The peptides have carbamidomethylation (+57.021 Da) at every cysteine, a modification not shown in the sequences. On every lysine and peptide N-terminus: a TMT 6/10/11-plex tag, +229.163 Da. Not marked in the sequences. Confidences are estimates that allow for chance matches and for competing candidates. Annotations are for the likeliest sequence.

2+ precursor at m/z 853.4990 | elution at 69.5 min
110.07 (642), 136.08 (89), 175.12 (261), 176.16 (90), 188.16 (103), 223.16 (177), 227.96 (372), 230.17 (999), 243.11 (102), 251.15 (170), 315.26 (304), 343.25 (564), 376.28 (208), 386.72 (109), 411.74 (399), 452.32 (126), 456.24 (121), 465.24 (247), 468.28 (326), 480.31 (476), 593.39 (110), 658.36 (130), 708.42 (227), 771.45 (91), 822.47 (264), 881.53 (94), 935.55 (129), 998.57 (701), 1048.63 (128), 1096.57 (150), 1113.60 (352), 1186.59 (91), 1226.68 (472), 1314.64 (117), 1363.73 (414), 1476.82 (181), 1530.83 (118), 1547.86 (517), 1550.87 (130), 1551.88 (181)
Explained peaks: 230.17 [whole tag] | 998.57 [y8] | 110.07 [H immonium] | 343.25 [b1] | 480.31 [b2] | 1226.68 [y10] | 1363.73 [y11] | 1113.60 [y9] | 468.28 [b6 2+] | 315.26 [a1] | 822.47 [b5] | 175.12 [y1] | 708.42 [b4] | 223.16 [int. HI-CO] | 251.15 [int. HI] | 1096.57 [y9-NH3] | 658.36 [y5] | 935.55 [b6] | 1048.63 [b7] | 452.32 [a2] | 456.24 [int. IDNL] | 593.39 [b3] | 243.11 [int. NQ] | 771.45 [y6]
First choice: LHIDNLINQQLR (near certain, 99%)
Calculated mass: 1704.9838 Da | Matched intensity: 71% | Backbone bonds with an ion: 8 of 11 | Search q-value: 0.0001 | Protein: Tiggrin (Tig, Q9VMD9) | Taxon: Drosophila melanogaster | Observed mass: 1704.983 Da | Order taken from the database: N8-L11

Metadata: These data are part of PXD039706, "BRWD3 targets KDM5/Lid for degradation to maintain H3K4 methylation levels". The origin of the sample is Drosophila melanogaster. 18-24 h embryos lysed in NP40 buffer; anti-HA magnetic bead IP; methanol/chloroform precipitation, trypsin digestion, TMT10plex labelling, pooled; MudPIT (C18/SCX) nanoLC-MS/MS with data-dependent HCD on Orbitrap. Sample conditions: material: embryos; time: 18-24 h after egg laying; extract: anti-HA immunoprecipitation; mixed conditions: BRWD3-HA IP and Oregon-R control IP, 3 replicates each. Protein cleavage by trypsin. Instrument: Orbitrap Fusion, HCD.